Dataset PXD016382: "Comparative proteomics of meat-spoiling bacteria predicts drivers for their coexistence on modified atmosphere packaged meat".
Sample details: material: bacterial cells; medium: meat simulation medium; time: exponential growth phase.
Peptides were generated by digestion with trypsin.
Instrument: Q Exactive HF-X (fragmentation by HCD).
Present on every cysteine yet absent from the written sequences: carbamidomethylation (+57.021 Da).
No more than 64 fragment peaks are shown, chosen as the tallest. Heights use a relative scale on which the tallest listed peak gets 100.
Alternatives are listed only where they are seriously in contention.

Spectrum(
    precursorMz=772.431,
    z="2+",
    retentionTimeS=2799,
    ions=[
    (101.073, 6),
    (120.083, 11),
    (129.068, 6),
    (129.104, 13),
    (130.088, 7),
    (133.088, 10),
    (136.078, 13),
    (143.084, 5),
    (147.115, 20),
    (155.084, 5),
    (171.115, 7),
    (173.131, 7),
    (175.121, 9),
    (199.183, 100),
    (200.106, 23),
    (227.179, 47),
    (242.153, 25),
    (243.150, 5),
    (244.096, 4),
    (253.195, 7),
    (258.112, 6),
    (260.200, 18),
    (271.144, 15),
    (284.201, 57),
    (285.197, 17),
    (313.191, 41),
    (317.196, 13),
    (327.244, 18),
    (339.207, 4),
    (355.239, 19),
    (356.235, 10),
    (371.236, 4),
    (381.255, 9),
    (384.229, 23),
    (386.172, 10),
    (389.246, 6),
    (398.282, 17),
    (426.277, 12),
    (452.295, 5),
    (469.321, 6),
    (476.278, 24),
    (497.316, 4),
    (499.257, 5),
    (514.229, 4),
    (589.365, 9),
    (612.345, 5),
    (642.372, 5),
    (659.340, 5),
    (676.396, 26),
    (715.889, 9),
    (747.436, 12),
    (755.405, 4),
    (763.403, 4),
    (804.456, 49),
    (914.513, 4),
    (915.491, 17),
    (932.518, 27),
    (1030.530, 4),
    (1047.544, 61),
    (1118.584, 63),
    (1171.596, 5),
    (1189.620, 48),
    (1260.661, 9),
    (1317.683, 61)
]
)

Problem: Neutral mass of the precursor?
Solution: Neutral mass: 1542.847 Da; formula: (m/z − 1.00728) × 2.

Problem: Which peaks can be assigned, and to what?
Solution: y1 (147.115); y2 (260.200); y3 (389.246); y4 (476.278); y5 (589.365); y6 (676.396); y7 (747.436); y8 (804.456); y9 (932.518); y10 (1047.544); y11 (1118.584); y12 (1189.620); y13 (1260.661); y14 (1317.683); y14^2 (659.340); y15^2 (715.889); b2 (227.179); b3 (284.201); b4 (355.239); b5 (426.277); b6 (497.316); b7 (612.345); y1-H2O (129.104); y1-NH3 (130.088); y3-H2O (371.236); y9-H2O (914.513); y9-NH3 (915.491); a2 (199.183); a4 (327.244); a5 (398.282); a6 (469.321); GA internal (129.068); AA internal (143.084); LG internal (171.115); GAA internal (200.106); LGA internal (242.153); DQ internal (244.096); AAD internal (258.112); GAAA internal (271.144); LGAA internal (313.191); AADQ internal (386.172); imm(Q) (101.073)

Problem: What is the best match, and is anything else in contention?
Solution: ILGAAADQGASLSEIK (0.99)